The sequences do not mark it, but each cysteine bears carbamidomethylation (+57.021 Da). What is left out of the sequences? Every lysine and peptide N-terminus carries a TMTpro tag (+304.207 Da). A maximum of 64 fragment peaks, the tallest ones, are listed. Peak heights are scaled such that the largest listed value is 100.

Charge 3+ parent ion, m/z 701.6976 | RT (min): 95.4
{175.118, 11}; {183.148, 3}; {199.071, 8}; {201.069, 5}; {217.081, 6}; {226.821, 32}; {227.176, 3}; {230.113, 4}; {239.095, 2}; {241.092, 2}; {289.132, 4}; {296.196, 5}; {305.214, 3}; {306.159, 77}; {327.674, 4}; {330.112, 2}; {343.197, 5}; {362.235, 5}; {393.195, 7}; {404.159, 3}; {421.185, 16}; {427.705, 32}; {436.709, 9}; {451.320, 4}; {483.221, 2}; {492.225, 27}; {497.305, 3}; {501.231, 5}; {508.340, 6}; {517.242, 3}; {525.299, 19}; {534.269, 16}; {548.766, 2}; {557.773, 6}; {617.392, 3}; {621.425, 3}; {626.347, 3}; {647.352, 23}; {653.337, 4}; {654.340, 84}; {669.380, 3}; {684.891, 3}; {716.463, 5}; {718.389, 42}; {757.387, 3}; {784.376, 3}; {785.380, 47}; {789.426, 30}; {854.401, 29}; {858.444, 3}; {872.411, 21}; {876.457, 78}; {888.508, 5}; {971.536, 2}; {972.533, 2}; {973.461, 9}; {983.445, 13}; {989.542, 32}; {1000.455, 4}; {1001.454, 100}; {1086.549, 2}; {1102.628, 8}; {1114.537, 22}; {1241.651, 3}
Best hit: GYEMSELLSAALLDMR (confident, 99%)
Calculated mass: 2102.0713 Da | Intensity explained: 79% | Cleavages seen: 15 of 15 | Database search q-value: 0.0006 | Order taken from the database: none
Peaks accounted for: 175.118 [y1 +R]; 306.159 [y2 +M]; 421.185 [y3 +D]; 534.269 [y4 +L]; 647.352 [y5 +L]; 718.389 [y6 +A]; 789.426 [y7 +A]; 876.457 [y8 +S]; 989.542 [y9 +L]; 1102.628 [y10 +L]; 362.235 [b1 +G]; 525.299 [b2 +Y]; 654.340 [b3 +E]; 785.380 [b4 +M]; 872.411 [b5 +S]; 1001.454 [b6 +E]; 1114.537 [b7 +L]; 289.132 [y2-NH3]; 404.159 [y3-NH3]; 517.242 [y4-NH3]; 858.444 [y8-H2O]; 971.536 [y9-H2O]; 854.401 [b5-H2O]; 983.445 [b6-H2O]; 497.305 [a2]; 626.347 [a3]; 757.387 [a4]; 973.461 [a6]; 1086.549 [a7]; 199.071 [internal-SE-H2O]; 217.081 [internal-SE]; 227.176 [internal-LL]; 230.113 [internal-SAA]; 343.197 [internal-LSAA]; 305.214 [whole tag]; 972.533 [y9-H2O isotope]

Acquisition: enzyme=trypsin. Instrument = Orbitrap Fusion Lumos.